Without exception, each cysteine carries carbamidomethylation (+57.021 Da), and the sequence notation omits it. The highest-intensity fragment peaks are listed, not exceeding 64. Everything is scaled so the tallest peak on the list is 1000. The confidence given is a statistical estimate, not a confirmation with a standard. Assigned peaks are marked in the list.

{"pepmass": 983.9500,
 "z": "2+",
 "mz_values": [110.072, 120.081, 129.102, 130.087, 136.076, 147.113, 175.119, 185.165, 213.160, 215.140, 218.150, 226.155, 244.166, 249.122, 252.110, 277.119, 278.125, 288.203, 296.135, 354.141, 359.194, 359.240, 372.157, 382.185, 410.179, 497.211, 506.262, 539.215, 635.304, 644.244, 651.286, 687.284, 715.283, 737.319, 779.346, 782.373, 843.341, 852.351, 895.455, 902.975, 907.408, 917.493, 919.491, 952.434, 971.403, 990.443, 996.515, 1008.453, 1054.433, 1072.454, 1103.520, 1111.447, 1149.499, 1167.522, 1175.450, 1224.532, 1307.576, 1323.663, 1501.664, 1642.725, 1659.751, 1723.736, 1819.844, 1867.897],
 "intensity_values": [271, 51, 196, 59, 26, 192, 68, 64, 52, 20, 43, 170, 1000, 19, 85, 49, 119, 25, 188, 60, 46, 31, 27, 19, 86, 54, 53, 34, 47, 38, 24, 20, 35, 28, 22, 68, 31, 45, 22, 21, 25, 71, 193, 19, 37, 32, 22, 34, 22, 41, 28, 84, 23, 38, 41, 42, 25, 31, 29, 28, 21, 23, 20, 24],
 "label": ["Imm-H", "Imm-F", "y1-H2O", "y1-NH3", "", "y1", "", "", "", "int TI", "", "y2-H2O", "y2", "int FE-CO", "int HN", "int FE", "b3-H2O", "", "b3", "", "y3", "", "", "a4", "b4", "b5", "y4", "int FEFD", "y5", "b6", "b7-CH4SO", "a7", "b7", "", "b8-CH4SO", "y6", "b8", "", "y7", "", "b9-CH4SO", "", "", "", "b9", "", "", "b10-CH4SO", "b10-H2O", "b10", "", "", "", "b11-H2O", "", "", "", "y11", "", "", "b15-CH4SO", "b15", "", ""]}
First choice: SAHNSM[+15.9949]AQQTIFEFDPK 99%
Modifications: oxidation on M6; Formula: C85H127N23O29S; Mass error: -1.8 ppm; Explained intensity: 74%; Cleavages seen: 14 of 16; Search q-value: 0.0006; Residues the ladder does not order: S1-H3

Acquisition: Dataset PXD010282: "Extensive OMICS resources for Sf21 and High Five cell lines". Species listed for the study: Spodoptera frugiperda and Trichoplusia ni. Recorded for this sample: strain: Sf21; material: cells; extract: tryptic peptides, high pH reversed-phase prefractionated; method: MaxQuant Andromeda peak list, HCD FTMS. The proteins had been digested by trypsin. Charge deconvolution was applied to those fragments whose charge was readable.